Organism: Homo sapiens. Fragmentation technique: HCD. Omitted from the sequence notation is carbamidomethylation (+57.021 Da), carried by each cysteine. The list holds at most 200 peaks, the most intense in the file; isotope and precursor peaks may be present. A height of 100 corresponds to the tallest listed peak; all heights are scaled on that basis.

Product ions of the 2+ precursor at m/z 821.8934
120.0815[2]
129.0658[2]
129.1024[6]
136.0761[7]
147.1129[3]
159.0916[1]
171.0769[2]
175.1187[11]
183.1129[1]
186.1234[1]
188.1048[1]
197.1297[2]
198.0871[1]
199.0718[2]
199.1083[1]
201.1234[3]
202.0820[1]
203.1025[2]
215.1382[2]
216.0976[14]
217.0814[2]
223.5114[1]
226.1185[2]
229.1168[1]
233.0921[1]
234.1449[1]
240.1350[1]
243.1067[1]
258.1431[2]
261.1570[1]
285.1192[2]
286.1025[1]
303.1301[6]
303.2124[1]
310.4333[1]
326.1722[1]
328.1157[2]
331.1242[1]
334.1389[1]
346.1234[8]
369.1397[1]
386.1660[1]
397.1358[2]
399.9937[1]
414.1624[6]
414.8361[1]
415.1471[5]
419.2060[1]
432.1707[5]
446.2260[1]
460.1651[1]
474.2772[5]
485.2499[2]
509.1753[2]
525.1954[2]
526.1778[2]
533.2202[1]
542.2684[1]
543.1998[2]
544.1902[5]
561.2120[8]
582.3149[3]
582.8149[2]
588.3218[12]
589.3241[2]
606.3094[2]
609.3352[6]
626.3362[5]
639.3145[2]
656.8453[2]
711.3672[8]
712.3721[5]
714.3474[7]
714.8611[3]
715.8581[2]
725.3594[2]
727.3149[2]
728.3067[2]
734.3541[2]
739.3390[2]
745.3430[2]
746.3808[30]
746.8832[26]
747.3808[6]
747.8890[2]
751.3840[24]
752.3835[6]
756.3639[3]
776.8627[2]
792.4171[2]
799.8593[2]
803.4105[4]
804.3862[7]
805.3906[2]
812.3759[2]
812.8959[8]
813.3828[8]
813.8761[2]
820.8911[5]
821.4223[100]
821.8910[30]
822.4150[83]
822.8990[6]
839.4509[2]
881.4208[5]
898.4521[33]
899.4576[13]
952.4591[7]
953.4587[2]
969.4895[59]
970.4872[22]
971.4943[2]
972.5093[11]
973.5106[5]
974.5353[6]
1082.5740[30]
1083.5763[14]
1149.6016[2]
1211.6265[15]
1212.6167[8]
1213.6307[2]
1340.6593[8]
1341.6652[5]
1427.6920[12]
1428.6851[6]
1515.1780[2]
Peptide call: TNSEEIAFYNGNKR (very strong)
Modifications: none | Calculated mass: 1641.7747 Da | Share of listed intensity explained: 51% | Protein match: ATP-binding cassette sub-family D member 3 (ABCD3, P28288) | Observed mass: 1641.772 Da | Order not fixed by the main ion series: T1-N2, G11-N12
Ion assignments:
mz,ion
969.4895,y8
898.4521,y7
821.8910,prec++
1082.5740,y9
751.3840,y6
970.4872,y8 isotope
1211.6265,y10
1083.5763,y9 isotope
216.0976,b2
899.4576,y7 isotope
1427.6920,y12
588.3218,y5
175.1187,y1
561.2120,b5
1340.6593,y11
346.1234,int SEE
813.3828,prec-NH3++
812.8959,prec-H2O++
952.4591,y8-NH3
714.3474,y12++
136.0761,Y immonium
414.1624,b4-H2O
752.3835,y6 isotope
303.1301,b3
1428.6851,y12 isotope
474.2772,y4
415.1471,b4-NH3
544.1902,b5-NH3
1341.6652,y11 isotope
881.4208,y7-NH3
432.1707,b4
217.0814,int SE
285.1192,b3-H2O
543.1998,b5-H2O
953.4587,y8-NH3 isotope
589.3241,y5 isotope
328.1157,int SEE-H2O
971.4943,y8 2nd isotope
745.3430,b7
734.3541,y6-NH3
199.0718,b2-NH3
485.2499,y8++
120.0815,F immonium
728.3067,b7-NH3
606.3094,y10++
198.0871,b2-H2O
460.1651,int NSEE
533.2202,a5
331.1242,int NSE
286.1025,b3-NH3
303.2124,y2
202.0820,int NS
188.1048,a2